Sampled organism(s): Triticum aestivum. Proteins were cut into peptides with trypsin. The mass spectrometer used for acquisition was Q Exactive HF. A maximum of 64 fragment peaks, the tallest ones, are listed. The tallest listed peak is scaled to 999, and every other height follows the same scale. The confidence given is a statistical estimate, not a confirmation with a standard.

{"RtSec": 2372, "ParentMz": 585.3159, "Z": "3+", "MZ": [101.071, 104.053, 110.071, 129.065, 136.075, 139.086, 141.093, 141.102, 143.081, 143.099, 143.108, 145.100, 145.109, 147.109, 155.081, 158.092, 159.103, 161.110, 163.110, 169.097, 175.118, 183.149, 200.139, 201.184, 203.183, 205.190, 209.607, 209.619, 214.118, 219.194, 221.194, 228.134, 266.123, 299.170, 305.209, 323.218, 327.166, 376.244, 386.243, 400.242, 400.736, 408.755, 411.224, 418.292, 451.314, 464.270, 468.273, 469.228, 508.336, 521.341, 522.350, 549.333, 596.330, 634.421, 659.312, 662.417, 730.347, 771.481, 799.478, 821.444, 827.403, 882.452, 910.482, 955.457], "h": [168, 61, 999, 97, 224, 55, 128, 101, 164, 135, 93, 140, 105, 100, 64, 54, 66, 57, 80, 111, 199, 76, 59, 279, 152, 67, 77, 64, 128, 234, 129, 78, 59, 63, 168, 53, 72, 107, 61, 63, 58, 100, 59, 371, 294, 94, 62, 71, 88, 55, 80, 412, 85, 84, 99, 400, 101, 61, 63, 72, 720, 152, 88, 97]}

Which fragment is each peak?
175.118 -> y1 +R, 659.312 -> y5, 730.347 -> y6 +A, 827.403 -> y7 +P, 955.457 -> y8 +Q, 418.292 -> b1 +(+304.21)-I, 549.333 -> b2 +M, 662.417 -> b3 +L, 799.478 -> b4 +H, 400.242 -> b4 2+, 464.270 -> b5 2+ +Q, 158.092 -> y1-NH3, 469.228 -> y8-H2O 2+, 521.341 -> a2, 634.421 -> a3, 771.481 -> a4, 141.102 -> internal PA-CO, 169.097 -> internal PA, 266.123 -> internal HQ, 327.166 -> internal PASA, 101.071 -> imm. Q, 104.053 -> imm. M, 110.071 -> imm. H, 136.075 -> imm. Y, 305.209 -> whole tag

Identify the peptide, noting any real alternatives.
1. (+304.21)-IMLHQPASAYYR, probability 99%

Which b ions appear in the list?
b1, b2, b3, b4 and b5.

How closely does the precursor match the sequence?
The calculated m/z equals 585.3169; accordingly, the error equals -1.7 ppm.

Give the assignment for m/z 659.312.
That peak, m/z 659.312, is y5: the last 5 residues (SAYYR), charge 1+.

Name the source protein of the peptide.
ATP-dependent Clp protease proteolytic subunit (clpP, P24064), residues 123 to 134 (shared; other genes: 12).